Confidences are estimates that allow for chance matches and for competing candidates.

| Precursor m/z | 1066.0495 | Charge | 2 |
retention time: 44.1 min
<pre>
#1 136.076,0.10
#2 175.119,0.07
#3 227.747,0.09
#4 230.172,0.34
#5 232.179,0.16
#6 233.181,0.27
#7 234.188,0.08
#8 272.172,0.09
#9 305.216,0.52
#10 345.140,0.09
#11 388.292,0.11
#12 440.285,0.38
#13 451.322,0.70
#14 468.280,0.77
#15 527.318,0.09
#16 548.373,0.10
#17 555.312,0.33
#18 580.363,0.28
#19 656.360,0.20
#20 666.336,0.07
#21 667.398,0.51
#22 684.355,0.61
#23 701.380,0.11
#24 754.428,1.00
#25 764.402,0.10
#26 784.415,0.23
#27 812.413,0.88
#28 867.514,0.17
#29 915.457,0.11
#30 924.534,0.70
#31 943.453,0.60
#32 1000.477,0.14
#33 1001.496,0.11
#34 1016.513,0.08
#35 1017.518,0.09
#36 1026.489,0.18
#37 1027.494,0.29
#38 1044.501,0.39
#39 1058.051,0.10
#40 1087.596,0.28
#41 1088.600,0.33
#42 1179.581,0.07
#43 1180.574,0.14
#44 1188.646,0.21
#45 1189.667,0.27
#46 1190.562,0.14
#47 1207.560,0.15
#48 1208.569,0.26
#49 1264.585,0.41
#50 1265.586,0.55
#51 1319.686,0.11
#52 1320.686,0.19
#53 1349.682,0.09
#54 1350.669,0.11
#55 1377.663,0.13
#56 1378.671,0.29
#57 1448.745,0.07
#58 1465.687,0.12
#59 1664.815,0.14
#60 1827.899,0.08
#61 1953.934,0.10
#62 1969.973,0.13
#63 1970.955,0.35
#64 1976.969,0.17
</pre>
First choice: [TMTpro]-YSEQMTYGISSEK[TMTpro]
How sure: firm
Modifications: a TMTpro tag on the N-terminus and a TMTpro tag on K13
Chemical formula: C81[13C]14H149N17[15N]4O31S
Calculated mass: 2130.0800 Da
Error: +2.1 ppm
Backbone bonds with an ion: 12 of 12
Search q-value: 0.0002
Species: Homo sapiens
Peaks accounted for: 451.322 = y_1 +K[TMTpro]; 580.363 = y_2 +E; 667.398 = y_3 +S; 754.428 = y_4 +S; 867.514 = y_5 +I; 924.534 = y_6 +G; 1087.596 = y_7 +Y; 1188.646 = y_8 +T; 1319.686 = y_9 +M; 468.280 = b_1 +[TMTpro]-Y; 555.312 = b_2 +S; 684.355 = b_3 +E; 812.413 = b_4 +Q; 943.453 = b_5 +M; 1044.501 = b_6 +T; 1207.560 = b_7 +Y; 1264.585 = b_8 +G; 1377.663 = b_9 +I; 1026.489 = b_6-H2O; 440.285 = a_1; 527.318 = a_2; 656.360 = a_3; 784.415 = a_4; 915.457 = a_5; 1016.513 = a_6; 1349.682 = a_9; 345.140 = int(SEQ); 136.076 = imm Y; 305.216 = intact tag; 1017.518 = a_6 iso1; 1088.600 = y_7 iso1; 1265.586 = b_8 iso1

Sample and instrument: This one is from Homo sapiens. enzyme=trypsin. The data were collected using HCD fragmentation.